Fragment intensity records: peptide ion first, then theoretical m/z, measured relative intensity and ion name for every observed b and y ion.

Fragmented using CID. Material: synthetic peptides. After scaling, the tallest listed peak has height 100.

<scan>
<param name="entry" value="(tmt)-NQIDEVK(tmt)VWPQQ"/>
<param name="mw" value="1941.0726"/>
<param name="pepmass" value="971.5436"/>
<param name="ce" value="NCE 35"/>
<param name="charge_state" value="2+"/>
<mz_array>344.213 372.188 472.272 557.335 558.267 585.356 643.379 679.369 692.914 700.383 785.953 829.425 834.480 928.494 1014.593 1113.662 1242.704 1285.752 1357.731 1384.820 1570.899</mz_array>
<intensity_array>3.0 11.0 6.0 1.0 9.0 5.0 26.0 11.0 51.0 30.0 100.0 10.0 7.0 11.0 5.0 3.0 8.0 5.0 4.0 10.0 8.0</intensity_array>
<assignment>"b(1)" "y(3)" "b(2)" "y(7)^2" "y(4)" "b(3)" "b(7)^2" "y(9)^2" "b(8)^2" "b(4)" "b(9)^2" "b(5)" "b(10)^2" "b(6)" "y(6)" "y(7)" "y(8)" "b(7)" "y(9)" "b(8)" "b(9)"</assignment>
</scan>

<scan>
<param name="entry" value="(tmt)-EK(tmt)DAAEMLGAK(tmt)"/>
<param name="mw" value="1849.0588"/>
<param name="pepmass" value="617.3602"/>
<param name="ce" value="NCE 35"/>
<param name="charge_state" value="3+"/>
<mz_array>358.739 359.213 376.276 416.252 447.313 451.771 487.290 504.334 510.291 551.811 567.805 673.873 702.384 716.471 737.902 746.434 748.459 831.498 877.501 902.535 948.539 973.572 1019.576 1102.615 1134.603 1233.655</mz_array>
<intensity_array>2.0 4.0 20.0 72.0 15.0 10.0 21.0 75.0 1.0 100.0 2.0 74.0 24.0 1.0 11.0 7.0 21.0 3.0 7.0 2.0 5.0 2.0 23.0 4.0 1.0 2.0</intensity_array>
<assignment>"b(2)^2" "b(1)" "y(1)" "b(3)^2" "y(2)" "b(4)^2" "b(5)^2" "y(3)" "y(8)^2" "b(6)^2" "y(9)^2" "b(8)^2" "b(9)^2" "b(2)" "b(10)^2" "y(10)^2" "y(5)" "b(3)" "y(6)" "b(4)" "y(7)" "b(5)" "y(8)" "b(6)" "y(9)" "b(7)"</assignment>
</scan>

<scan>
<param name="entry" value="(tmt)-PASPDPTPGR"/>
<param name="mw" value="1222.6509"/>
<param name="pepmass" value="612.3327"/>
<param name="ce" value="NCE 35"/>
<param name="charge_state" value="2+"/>
<mz_array>329.193 398.260 485.292 527.294 697.372 895.472</mz_array>
<intensity_array>1.0 1.0 4.0 94.0 100.0 2.0</intensity_array>
<assignment>"y(3)" "b(2)" "b(3)" "y(5)" "b(5)" "b(7)"</assignment>
</scan>

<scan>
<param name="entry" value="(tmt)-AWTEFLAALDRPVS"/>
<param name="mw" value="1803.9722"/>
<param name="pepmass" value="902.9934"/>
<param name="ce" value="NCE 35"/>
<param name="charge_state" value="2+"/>
<mz_array>301.207 302.171 458.272 487.287 573.299 588.334 686.383 717.377 752.893 757.420 800.938 828.457 850.472 864.445 941.541 977.529 1048.567 1088.610 1119.604 1217.652 1232.688 1318.700 1347.715 1503.816 1504.779</mz_array>
<intensity_array>18.8 4.7 45.3 20.3 7.8 14.1 12.5 42.2 100.0 20.3 14.1 35.9 76.6 43.8 15.6 37.5 39.1 31.2 35.9 17.2 10.9 26.6 45.3 1.6 25.0</intensity_array>
<assignment>"b(1)" "y(3)" "y(4)" "b(2)" "y(5)" "b(3)" "y(6)" "b(4)" "y(13)^2" "y(7)" "b(12)^2" "y(8)" "b(13)^2" "b(5)" "y(9)" "b(6)" "b(7)" "y(10)" "b(8)" "y(11)" "b(9)" "y(12)" "b(10)" "b(11)" "y(13)"</assignment>
</scan>

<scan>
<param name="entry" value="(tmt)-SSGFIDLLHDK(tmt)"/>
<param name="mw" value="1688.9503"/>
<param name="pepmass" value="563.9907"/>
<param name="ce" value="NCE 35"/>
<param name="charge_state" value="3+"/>
<mz_array>314.684 317.202 371.226 376.276 404.234 427.768 461.256 485.282 491.303 541.824 600.335 608.324 628.362 643.869 657.848 687.385 721.408 741.446 836.435 854.530 949.519 969.557 1062.603</mz_array>
<intensity_array>100.0 1.0 14.0 59.0 1.0 24.0 5.0 5.0 91.0 1.0 23.0 27.0 97.0 1.0 25.0 2.0 7.0 13.0 82.0 2.0 40.0 2.0 43.0</intensity_array>
<assignment>"y(3)^2" "b(1)" "y(4)^2" "y(1)" "b(2)" "y(5)^2" "b(3)" "y(6)^2" "y(2)" "y(7)^2" "b(9)^2" "b(4)" "y(3)" "y(9)^2" "b(10)^2" "y(10)^2" "b(5)" "y(4)" "b(6)" "y(5)" "b(7)" "y(6)" "b(8)"</assignment>
</scan>

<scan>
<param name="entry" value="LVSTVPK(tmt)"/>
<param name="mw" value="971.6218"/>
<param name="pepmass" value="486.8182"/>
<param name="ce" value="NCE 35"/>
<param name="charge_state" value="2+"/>
<mz_array>213.160 300.192 380.742 401.239 473.328 500.308 572.397 673.445 760.477</mz_array>
<intensity_array>2.0 1.0 2.0 6.0 100.0 36.0 3.0 1.0 5.0</intensity_array>
<assignment>"b(2)" "b(3)" "y(5)^2" "b(4)" "y(2)" "b(5)" "y(3)" "y(4)" "y(5)"</assignment>
</scan>

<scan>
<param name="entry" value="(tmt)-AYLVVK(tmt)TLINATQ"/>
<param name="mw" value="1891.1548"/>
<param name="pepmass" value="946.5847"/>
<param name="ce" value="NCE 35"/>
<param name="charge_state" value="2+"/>
<mz_array>301.207 319.161 433.204 464.271 546.288 566.878 577.355 608.877 617.402 659.372 673.944 676.423 714.953 730.486 760.420 775.492 787.508 823.026 873.550 1117.678 1132.749 1216.746 1233.797 1315.815 1346.881 1428.899 1459.965 1574.008 1591.962 1645.045</mz_array>
<intensity_array>4.0 1.0 2.0 11.0 2.0 11.0 15.0 1.0 20.0 8.0 40.0 17.0 1.0 32.0 3.0 14.0 67.0 87.0 100.0 12.0 9.0 11.0 5.0 7.0 8.0 3.0 10.0 2.0 3.0 2.0</intensity_array>
<assignment>"b(1)" "y(3)" "y(4)" "b(2)" "y(5)" "b(6)^2" "b(3)" "y(9)^2" "b(7)^2" "y(6)" "b(8)^2" "b(4)" "y(11)^2" "b(9)^2" "y(7)" "b(5)" "b(10)^2" "b(11)^2" "b(12)^2" "y(8)" "b(6)" "y(9)" "b(7)" "y(10)" "b(8)" "y(11)" "b(9)" "b(10)" "y(12)" "b(11)"</assignment>
</scan>

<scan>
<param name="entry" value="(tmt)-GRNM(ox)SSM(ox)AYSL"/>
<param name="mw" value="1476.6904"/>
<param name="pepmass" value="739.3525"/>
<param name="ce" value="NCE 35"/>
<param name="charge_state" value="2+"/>
<mz_array>219.134 287.192 382.197 439.721 443.293 453.234 513.239 548.758 557.336 596.260 600.270 630.289 673.805 687.302 704.371 774.334 791.403 878.435 1025.471 1035.412 1096.508 1191.513 1259.571</mz_array>
<intensity_array>2.7 2.7 9.6 6.8 6.8 1.4 19.2 45.2 9.6 4.1 4.1 87.7 100.0 8.2 9.6 5.5 2.7 5.5 4.1 1.4 5.5 2.7 9.6</intensity_array>
<assignment>"y(2)" "b(1)" "y(3)" "b(6)^2" "b(2)" "y(4)" "b(7)^2" "b(8)^2" "b(3)" "y(10)^2" "y(5)" "b(9)^2" "b(10)^2" "y(6)" "b(4)" "y(7)" "b(5)" "b(6)" "b(7)" "y(9)" "b(8)" "y(10)" "b(9)"</assignment>
</scan>

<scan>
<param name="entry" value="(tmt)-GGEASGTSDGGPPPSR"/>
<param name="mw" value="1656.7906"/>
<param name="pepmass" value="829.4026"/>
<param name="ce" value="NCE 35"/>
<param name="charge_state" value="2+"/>
<mz_array>344.213 456.257 473.256 544.293 553.309 610.331 631.325 667.352 688.346 782.379 789.394 869.411 876.426 970.459 991.453 1027.480 1048.474 1105.496 1114.512 1185.549 1202.549 1314.592 1371.614 1483.686</mz_array>
<intensity_array>2.0 1.0 12.0 6.0 8.0 3.0 5.0 100.0 3.0 3.0 5.0 2.0 2.0 1.0 85.0 6.0 3.0 15.0 6.0 11.0 3.0 1.0 2.0 2.0</intensity_array>
<assignment>"b(2)" "y(4)" "b(3)" "b(4)" "y(5)" "y(6)" "b(5)" "y(7)" "b(6)" "y(8)" "b(7)" "y(9)" "b(8)" "y(10)" "b(9)" "y(11)" "b(10)" "b(11)" "y(12)" "y(13)" "b(12)" "y(14)" "y(15)" "b(15)"</assignment>
</scan>

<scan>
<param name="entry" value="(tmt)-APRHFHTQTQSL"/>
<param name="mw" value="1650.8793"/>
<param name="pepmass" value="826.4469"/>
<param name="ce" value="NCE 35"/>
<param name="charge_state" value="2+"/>
<mz_array>301.207 347.193 448.240 488.277 538.801 554.361 576.299 602.831 653.354 676.347 677.346 691.420 717.384 760.900 814.405 838.489 961.474 975.547 1076.595 1098.533 1204.654 1351.687</mz_array>
<intensity_array>13.0 2.0 2.0 6.0 6.0 9.0 3.0 46.0 20.0 14.0 3.0 16.0 100.0 37.0 16.0 10.0 7.0 26.0 4.0 9.0 7.0 33.0</intensity_array>
<assignment>"b(1)" "y(3)" "y(4)" "b(6)^2" "b(7)^2" "b(3)" "y(5)" "b(8)^2" "b(9)^2" "y(11)^2" "y(6)" "b(4)" "b(10)^2" "b(11)^2" "y(7)" "b(5)" "y(8)" "b(6)" "b(7)" "y(9)" "b(8)" "y(11)"</assignment>
</scan>

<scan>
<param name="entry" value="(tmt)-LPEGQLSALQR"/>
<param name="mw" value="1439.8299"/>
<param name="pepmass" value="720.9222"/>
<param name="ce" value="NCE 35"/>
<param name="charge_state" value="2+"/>
<mz_array>343.254 344.211 487.299 549.799 569.350 574.331 626.371 687.415 754.430 815.473 867.514 872.495 954.546 1001.537 1025.583 1098.590 1138.667 1266.725</mz_array>
<intensity_array>39.0 8.0 2.0 5.0 12.0 4.0 2.0 3.0 6.0 1.0 5.0 19.0 4.0 2.0 5.0 100.0 4.0 5.0</intensity_array>
<assignment>"b(1)" "y(6)^2" "y(4)" "y(10)^2" "b(3)" "y(5)" "b(4)" "y(6)" "b(5)" "y(7)" "b(6)" "y(8)" "b(7)" "y(9)" "b(8)" "y(10)" "b(9)" "b(10)"</assignment>
</scan>

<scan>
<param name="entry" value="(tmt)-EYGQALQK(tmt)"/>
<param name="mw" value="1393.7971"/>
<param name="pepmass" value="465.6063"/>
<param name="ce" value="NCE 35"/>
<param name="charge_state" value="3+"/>
<mz_array>252.671 309.213 344.731 359.213 376.276 408.761 437.271 504.334 518.803 522.276 579.298 617.418 688.456 707.356 778.393 873.536 891.477</mz_array>
<intensity_array>9.0 17.0 11.0 6.0 66.0 7.0 67.0 100.0 3.0 7.0 5.0 29.0 12.0 8.0 6.0 3.0 2.0</intensity_array>
<assignment>"y(2)^2" "y(3)^2" "y(4)^2" "b(1)" "y(1)" "y(5)^2" "y(6)^2" "y(2)" "y(7)^2" "b(2)" "b(3)" "y(3)" "y(4)" "b(4)" "b(5)" "y(6)" "b(6)"</assignment>
</scan>

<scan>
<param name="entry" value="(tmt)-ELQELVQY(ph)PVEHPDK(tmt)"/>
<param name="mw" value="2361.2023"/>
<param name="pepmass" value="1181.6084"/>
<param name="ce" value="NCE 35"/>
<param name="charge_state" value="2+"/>
<mz_array>359.213 376.276 472.297 491.303 525.793 588.355 600.355 647.308 725.414 729.398 817.413 842.482 854.457 936.461 941.551 945.964 953.525 993.974 1002.506 1050.578 1069.609 1293.608 1312.639 1409.692 1421.666 1508.760 1520.735 1633.819 1637.802 1762.861 1774.861 1871.914 1890.920 1986.941</mz_array>
<intensity_array>15.0 73.0 15.0 17.0 4.0 85.0 21.0 2.0 37.0 70.0 6.0 75.0 17.0 12.0 100.0 12.0 13.0 36.0 10.0 100.0 61.0 18.0 71.0 3.0 4.0 8.0 20.0 10.0 19.0 2.0 20.0 1.0 26.0 16.0</intensity_array>
<assignment>"b(1)" "y(1)" "b(2)" "y(2)" "y(7)^2" "y(3)" "b(3)" "y(8)^2" "y(4)" "b(4)" "y(11)^2" "b(5)" "y(5)" "b(13)^2" "b(6)" "y(13)^2" "y(6)" "b(14)^2" "y(14)^2" "y(7)" "b(7)" "y(8)" "b(8)" "b(9)" "y(9)" "b(10)" "y(10)" "y(11)" "b(11)" "y(12)" "b(12)" "b(13)" "y(13)" "b(14)"</assignment>
</scan>